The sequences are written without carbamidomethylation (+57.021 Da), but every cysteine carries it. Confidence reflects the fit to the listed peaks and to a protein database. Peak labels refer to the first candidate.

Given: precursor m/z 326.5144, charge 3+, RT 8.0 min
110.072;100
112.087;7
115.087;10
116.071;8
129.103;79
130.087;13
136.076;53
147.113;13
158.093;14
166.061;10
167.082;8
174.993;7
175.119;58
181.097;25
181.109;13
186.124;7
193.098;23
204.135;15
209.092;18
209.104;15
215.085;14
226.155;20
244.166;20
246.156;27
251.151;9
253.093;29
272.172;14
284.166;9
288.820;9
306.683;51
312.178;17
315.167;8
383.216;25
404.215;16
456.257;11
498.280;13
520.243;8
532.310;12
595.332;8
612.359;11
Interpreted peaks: y1 +R (175.119), y2 +P (272.172), y5 +PSR (612.359), y5(2+) (306.683), y7(3+) +HD (288.820), b2 +LH (251.151), y1-17 (158.093), y4-17 (498.280), y5-17 (595.332), imm. H (110.072), imm. R-17 (112.087)
Call: LHDPSRPR (95%)
Modified residues: none; Elemental formula: C41H68N16O12; Monoisotopic mass: 976.5203 Da; Mass error: +1.1 ppm; Bond coverage: 5 of 7; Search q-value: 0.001; Source protein: Ciliary microtubule associated protein 1B (Cimap1b, Q5M8M2); Protein positions: 40-47; Neutral mass: 976.521 Da; Order not fixed by the main ion series: P4-R6

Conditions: Species: Mus musculus. The sample: strain: C57BL/6J; material: isolated lung alveolar type 2 cells; genotype: Sftpc I73T knock-in with Emc3 deletion in AT2 cells (I73T/CreERT;Emc3 flox/flox). Proteolytic enzyme: trypsin. MS2 spectra: HCD, acquired on Q Exactive HF.